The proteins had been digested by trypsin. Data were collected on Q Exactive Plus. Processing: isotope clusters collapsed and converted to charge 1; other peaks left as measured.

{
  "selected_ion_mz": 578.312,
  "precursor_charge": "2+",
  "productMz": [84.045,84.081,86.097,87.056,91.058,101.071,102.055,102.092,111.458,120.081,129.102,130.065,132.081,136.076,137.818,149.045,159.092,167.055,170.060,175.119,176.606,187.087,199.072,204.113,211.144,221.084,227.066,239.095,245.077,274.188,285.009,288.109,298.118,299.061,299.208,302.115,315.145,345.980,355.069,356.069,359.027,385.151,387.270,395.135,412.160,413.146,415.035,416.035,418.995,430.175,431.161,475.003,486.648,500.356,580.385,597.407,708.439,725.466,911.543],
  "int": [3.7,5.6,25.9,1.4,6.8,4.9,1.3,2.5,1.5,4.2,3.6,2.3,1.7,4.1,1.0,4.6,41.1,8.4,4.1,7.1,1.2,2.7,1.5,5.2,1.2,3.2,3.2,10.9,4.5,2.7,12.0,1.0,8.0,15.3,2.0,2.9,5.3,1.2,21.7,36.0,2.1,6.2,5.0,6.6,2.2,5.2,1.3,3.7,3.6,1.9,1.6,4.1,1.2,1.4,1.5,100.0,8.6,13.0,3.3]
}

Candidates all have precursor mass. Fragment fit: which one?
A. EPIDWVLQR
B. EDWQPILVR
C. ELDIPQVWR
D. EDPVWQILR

B (EDWQPILVR). Match counts for b and y ions: 1 for A, 10 for B, 1 for C and 3 for D.

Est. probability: 0.99
Fragment annotation: 84.045 (E-H2O immonium) | 86.097 (L/I immonium) | 101.071 (Q immonium) | 102.055 (a1) | 159.092 (W immonium) | 175.119 (y1) | 211.144 (internal PI) | 227.066 (b2-H2O) | 245.077 (b2) | 274.188 (y2) | 299.208 (y5²⁺) | 302.115 (internal DW) | 315.145 (internal WQ) | 387.270 (y3) | 413.146 (b3-H2O) | 430.175 (internal DWQ) | 431.161 (b3) | 500.356 (y4) | 580.385 (y5-NH3) | 597.407 (y5) | 708.439 (y6-NH3) | 725.466 (y6) | 911.543 (y7)